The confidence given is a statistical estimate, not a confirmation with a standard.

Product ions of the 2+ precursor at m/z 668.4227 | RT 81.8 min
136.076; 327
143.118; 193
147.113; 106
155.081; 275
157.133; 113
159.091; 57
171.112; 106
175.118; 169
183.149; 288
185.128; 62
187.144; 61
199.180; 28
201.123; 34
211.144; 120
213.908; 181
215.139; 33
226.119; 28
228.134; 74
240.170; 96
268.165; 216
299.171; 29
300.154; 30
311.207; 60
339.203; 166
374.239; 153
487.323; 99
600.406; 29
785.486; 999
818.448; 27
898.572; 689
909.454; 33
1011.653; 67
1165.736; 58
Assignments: a2 143.12 | y1 147.11 | int GP 155.08 | b2 171.11 | int PI-CO 183.15 | int PI 211.14 | int AGP 226.12 | b3 228.13 | int GPI 268.17 | int IGQ 299.17 | int AGPI 339.20 | y3 374.24 | y4 487.32 | y5 600.41 | y7 785.49 | y8 898.57 | y9 1011.65 | y11 1165.74
Leading candidate: VAGPIIGQIINLK
Confidence in the match: 99%
Modifications: none | Calculated monoisotopic mass: 1334.8286 Da | Matched intensity: 74% | Backbone bonds with an ion: 9 of 12 | From protein: BPI fold-containing family A member 2 (BPIFA2, Q96DR5) | Position in protein: 135-147

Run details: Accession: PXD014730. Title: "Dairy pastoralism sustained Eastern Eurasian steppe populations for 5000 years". The sample was taken from Homo sapiens. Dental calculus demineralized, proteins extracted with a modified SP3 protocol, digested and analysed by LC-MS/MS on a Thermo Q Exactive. Conditions of this sample: material: dental calculus; extract: demineralized, SP3 protein extraction. Proteins were cut into peptides with trypsin. Acquisition instrument: Q Exactive.